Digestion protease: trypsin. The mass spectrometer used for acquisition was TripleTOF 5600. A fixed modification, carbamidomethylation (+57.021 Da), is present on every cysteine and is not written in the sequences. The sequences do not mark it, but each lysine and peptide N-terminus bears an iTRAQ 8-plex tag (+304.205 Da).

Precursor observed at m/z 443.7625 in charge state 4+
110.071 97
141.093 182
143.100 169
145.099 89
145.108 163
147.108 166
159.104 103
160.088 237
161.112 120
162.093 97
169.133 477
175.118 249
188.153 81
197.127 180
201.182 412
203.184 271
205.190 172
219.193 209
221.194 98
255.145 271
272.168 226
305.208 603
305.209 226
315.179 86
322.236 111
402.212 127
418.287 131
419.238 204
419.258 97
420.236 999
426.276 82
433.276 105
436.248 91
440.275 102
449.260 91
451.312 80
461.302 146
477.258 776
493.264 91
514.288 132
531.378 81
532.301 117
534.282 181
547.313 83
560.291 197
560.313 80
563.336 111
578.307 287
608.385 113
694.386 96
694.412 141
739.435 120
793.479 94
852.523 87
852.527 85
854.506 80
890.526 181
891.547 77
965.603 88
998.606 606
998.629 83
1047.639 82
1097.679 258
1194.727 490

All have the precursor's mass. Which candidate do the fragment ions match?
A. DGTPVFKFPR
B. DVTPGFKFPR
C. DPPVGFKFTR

Best fit: A
Count of matched b and y ions: 10 for A, 6 for B and 3 for C.

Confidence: 99%
Annotated peaks: 420.236 b1, 477.258 b2, 998.606 y5, 1194.727 y7, 578.307 b3, 255.145 y2-NH3, 1097.679 y6, 175.118 y1, 305.209 intact tag, 272.168 y2, 419.238 y3, 560.291 b3-H2O, 402.212 y3-NH3, 449.260 a2, 426.276 y4(2+)